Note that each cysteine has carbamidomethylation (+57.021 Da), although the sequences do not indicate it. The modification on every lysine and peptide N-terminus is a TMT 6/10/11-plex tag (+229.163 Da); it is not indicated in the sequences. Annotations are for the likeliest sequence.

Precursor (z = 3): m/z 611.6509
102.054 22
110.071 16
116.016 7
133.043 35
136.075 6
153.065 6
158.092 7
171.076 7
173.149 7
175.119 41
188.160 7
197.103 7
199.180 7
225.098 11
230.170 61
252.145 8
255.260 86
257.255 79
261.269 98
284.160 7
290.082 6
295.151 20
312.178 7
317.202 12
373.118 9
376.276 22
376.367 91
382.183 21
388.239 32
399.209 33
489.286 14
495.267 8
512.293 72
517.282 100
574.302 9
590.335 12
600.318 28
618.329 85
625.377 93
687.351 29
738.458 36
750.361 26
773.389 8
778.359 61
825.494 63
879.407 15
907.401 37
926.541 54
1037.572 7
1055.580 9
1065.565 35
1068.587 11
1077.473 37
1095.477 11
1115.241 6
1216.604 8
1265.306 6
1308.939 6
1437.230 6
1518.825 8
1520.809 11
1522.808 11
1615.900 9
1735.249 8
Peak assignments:
  175.119 y1
  312.178 y2
  399.209 y3
  512.293 y4
  625.377 y5
  738.458 y6
  825.494 y7
  926.541 y8
  1055.580 y9
  317.202 b1
  388.239 b2
  517.282 b3
  618.329 b4
  778.359 b5
  907.401 b6
  1095.477 b8
  158.092 y1-NH3
  295.151 y2-NH3
  382.183 y3-NH3
  495.267 y4-NH3
  1037.572 y9-H2O
  750.361 y13-NH3++
  600.318 b4-H2O
  1077.473 b8-H2O
  489.286 a3
  590.335 a4
  879.407 a6
  197.103 internal SH-CO
  225.098 internal SH
  290.082 internal CE
  102.054 Imm-E
  110.071 Imm-H
  133.043 Imm-C(cam)
  230.170 whole tag
Rank 1: SAETCETSLLISHR [99%]
Mods: only the fixed ones
Elemental formula: C73[13C]4H130N21[15N]O27S
Calculated mass: 1831.9301 Da
Precursor mass error: +0.4 ppm
Bonds covered: 13 of 13
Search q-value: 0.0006
Protein match: Uncharacterized protein (MGAL_10B039392, A0A8B6ENM9)
Location: 24-37
Protein's organism: Mytilus galloprovincialis
Neutral mass: 1831.931 Da

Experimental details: Derived from Mytilus galloprovincialis. Recorded for this sample: run type: fraction series; material: gills; mixed conditions: control, solvent control (acetone) and TDCPP 10 µg/L at 7 and 28 days; extract: high pH reversed-phase peptide fraction; fraction: fraction 3. Digested with trypsin. The spectra were recorded on LTQ Orbitrap Elite.